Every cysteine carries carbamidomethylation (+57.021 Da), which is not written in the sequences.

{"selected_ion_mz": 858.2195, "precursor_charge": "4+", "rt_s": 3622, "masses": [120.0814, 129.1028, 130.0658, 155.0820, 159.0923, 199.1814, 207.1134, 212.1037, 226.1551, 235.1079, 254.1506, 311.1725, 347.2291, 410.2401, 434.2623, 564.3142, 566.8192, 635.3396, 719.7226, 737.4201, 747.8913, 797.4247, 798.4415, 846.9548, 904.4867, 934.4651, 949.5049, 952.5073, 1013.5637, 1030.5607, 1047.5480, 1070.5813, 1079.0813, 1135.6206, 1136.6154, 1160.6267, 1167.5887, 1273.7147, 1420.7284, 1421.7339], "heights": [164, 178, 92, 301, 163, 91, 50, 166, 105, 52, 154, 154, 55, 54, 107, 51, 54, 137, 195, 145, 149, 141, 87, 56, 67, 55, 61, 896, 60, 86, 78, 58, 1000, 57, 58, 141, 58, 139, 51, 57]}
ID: LLKWWAQSFLPGVPNVVAGFRNPDGFVSSLK
Chance of being right: 0.90
Modified residues: none
Molecular formula: C164H245N41O40
Calculated monoisotopic mass: 3428.8398 Da
Matched intensity: 86%
Cleavages seen: 12 of 30
Matched peaks: 1079.0813 -> y21²⁺ | 952.5073 -> y18²⁺ | 155.0820 -> PG internal | 719.7226 -> y21³⁺ | 129.1028 -> y1-H2O | 212.1037 -> PN internal | 120.0814 -> imm. F | 159.0923 -> imm. W | 254.1506 -> PGV internal | 311.1725 -> VPN internal | 747.8913 -> y14²⁺ | 737.4201 -> y7 | 797.4247 -> y15²⁺ | 1160.6267 -> b9 | 1273.7147 -> b10 | 635.3396 -> y18³⁺ | 434.2623 -> y4 | 199.1814 -> a2 | 1030.5607 -> y20²⁺ | 949.5049 -> y9 | 1013.5637 -> b8 | 1135.6206 -> y22²⁺ | 846.9548 -> y16²⁺ | 347.2291 -> y3 | 410.2401 -> VPNV internal | 235.1079 -> SF internal | 564.3142 -> PGVPNV internal | 207.1134 -> SF-CO internal

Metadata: The biological source of the sample is Homo sapiens. Proteins were subjected to digestion with trypsin. MS2 fragmentation method: HCD.